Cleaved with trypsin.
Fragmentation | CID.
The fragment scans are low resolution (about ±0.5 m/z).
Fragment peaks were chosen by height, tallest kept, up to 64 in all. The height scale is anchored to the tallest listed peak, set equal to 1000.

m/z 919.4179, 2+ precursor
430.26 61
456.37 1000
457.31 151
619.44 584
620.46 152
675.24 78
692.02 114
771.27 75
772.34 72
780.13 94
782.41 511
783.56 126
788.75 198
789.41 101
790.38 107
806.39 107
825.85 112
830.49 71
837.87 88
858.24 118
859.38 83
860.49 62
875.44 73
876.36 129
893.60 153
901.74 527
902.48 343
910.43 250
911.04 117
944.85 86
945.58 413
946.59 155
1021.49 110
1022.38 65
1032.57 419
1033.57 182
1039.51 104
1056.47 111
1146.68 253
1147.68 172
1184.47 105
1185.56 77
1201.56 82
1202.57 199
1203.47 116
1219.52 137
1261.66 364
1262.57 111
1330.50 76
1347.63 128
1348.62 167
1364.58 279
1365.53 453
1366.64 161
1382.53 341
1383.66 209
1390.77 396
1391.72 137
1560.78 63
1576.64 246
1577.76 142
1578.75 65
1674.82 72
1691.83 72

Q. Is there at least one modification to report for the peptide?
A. Modifications to report: none.

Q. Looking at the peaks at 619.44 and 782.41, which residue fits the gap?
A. Measured gap 162.97 versus residue mass 163.06: a match to tyrosine (Y).

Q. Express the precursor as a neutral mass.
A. The calculation (m/z − 1.00728) × 2 returns 1836.821 Da.

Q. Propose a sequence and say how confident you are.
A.
1. FNGEEDNSYYYPVIK (99%)

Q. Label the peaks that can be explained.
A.
m/z 456.37: y4
m/z 619.44: y5
m/z 782.41: y6
m/z 945.58: y7
m/z 1032.57: y8
m/z 1146.68: y9
m/z 1261.66: y10
m/z 1390.77: y11
m/z 1576.64: y13
m/z 806.39: b7
m/z 1056.47: b9
m/z 1219.52: b10
m/z 1382.53: b11
m/z 1691.83: b14
m/z 430.26: b4-H2O
m/z 675.24: b6-NH3
m/z 875.44: b8-H2O
m/z 876.36: b8-NH3
m/z 1039.51: b9-NH3
m/z 1201.56: b10-H2O
m/z 1202.57: b10-NH3
m/z 1364.58: b11-H2O
m/z 1365.53: b11-NH3
m/z 1560.78: b13-H2O
m/z 1674.82: b14-NH3
m/z 910.43: prec-H2O^2
m/z 457.31: y4+i
m/z 620.46: y5+i
m/z 783.56: y6+i
m/z 946.59: y7+i
m/z 1033.57: y8+i
m/z 1147.68: y9+i
m/z 1203.47: b10-NH3+i
m/z 1262.57: y10+i
m/z 1366.64: b11-NH3+i
m/z 1383.66: b11+i
m/z 1391.72: y11+i
m/z 1577.76: y13+i

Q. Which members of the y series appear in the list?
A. y4, y5, y6, y7, y8, y9, y10, y11 and y13.

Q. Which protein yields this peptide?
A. Staphopain B (sspB, P0C1S6), residues 93 to 107; the same sequence is also encoded elsewhere (other genes: 1).

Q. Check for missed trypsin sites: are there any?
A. None were missed.